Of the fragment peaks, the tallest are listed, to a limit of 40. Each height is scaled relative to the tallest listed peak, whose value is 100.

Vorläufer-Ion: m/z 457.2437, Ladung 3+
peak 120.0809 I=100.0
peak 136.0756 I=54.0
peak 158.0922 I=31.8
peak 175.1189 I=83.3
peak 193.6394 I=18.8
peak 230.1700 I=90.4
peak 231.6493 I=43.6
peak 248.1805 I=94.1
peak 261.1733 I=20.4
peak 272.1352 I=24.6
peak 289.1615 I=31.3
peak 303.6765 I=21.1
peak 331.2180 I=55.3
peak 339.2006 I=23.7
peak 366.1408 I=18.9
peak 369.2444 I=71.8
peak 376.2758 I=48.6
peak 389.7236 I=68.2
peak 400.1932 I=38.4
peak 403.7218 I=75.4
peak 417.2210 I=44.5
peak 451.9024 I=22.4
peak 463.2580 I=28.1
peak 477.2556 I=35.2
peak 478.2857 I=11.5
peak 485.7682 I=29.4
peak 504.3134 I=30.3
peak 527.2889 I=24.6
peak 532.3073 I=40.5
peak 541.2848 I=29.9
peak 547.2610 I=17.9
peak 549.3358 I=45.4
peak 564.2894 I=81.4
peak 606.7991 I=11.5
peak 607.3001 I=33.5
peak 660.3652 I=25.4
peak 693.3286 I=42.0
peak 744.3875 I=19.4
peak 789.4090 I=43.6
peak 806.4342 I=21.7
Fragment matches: 175.12 = y(1); 289.16 = y(2); 417.22 = y(3); 564.29 = y(4); 693.33 = y(5); 193.64 = b(1)^2; 549.34 = b(2); 339.20 = b(3)^2; 806.43 = b(4); 403.72 = b(4)^2; 477.26 = b(5)^2; 541.28 = b(6)^2; 158.09 = y(1)-NH3; 272.14 = y(2)-NH3; 400.19 = y(3)-NH3; 547.26 = y(4)-NH3; 532.31 = b(2)-NH3; 660.37 = b(3)-NH3; 789.41 = b(4)-NH3; 120.08 = Imm-F; 136.08 = Imm-Y; 230.17 = intact tag
Interpretation: (+229.16)-RYQEFQNR
How sure: 0.99
Competing matches: none
PTMs: a TMT 6/10/11-plex tag on the N-terminus
Explained intensity: 60%
Bond coverage: 7 of 7
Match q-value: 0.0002
Neutral mass: 1368.709 Da
Stretches of unproven order: none

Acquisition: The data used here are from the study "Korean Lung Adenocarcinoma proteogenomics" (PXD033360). Source organism: Homo sapiens. Sample details: material: lung tissue; clinical group: never-smoker lung adenocarcinoma without EGFR or ALK alteration; extract: tryptic peptides, high-pH reversed-phase fraction, global proteome; fraction: 4. The enzyme used for digestion was trypsin. Precursors were fragmented using HCD; instrument: Q Exactive.